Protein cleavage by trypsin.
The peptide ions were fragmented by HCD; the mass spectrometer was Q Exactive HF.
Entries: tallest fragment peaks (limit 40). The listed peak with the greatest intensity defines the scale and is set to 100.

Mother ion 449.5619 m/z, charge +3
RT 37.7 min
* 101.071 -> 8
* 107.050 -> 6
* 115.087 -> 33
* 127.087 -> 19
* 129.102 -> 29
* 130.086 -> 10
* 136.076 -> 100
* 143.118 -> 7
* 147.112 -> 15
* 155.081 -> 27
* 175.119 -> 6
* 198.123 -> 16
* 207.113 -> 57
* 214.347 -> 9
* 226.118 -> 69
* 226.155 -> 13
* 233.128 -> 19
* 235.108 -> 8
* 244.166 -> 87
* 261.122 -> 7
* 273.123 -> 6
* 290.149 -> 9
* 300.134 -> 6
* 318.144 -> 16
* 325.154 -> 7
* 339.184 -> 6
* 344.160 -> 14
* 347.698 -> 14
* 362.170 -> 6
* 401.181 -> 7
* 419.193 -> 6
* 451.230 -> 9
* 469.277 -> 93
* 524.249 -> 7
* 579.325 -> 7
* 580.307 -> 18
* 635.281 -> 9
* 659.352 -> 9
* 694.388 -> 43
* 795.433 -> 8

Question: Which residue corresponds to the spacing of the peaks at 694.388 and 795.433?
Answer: The residue mass of threonine (T) is 101.048, which matches the gap of 101.045.

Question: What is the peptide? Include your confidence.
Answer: AYGPYTPQPQPK, 0.99

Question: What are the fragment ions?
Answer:
- y1, 147.11
- y2, 244.17
- y4, 469.28
- y6, 694.39
- y6(2+), 347.70
- y7, 795.43
- b2, 235.11
- y1-H2O, 129.10
- y1-NH3, 130.09
- y2-H2O, 226.16
- y5-NH3, 580.31
- y6-NH3(2+), 339.18
- b6-H2O, 635.28
- a2, 207.11
- internal GP-CO, 127.09
- internal GP, 155.08
- internal PQ-CO, 198.12
- internal PQ, 226.12
- internal PY-CO, 233.13
- internal PY, 261.12
- internal YGP, 318.14
- internal PYT-H2O, 344.16
- internal PYT, 362.17
- internal GPYT, 419.19
- internal PQPQ, 451.23
- imm(Q), 101.07
- imm(Y), 136.08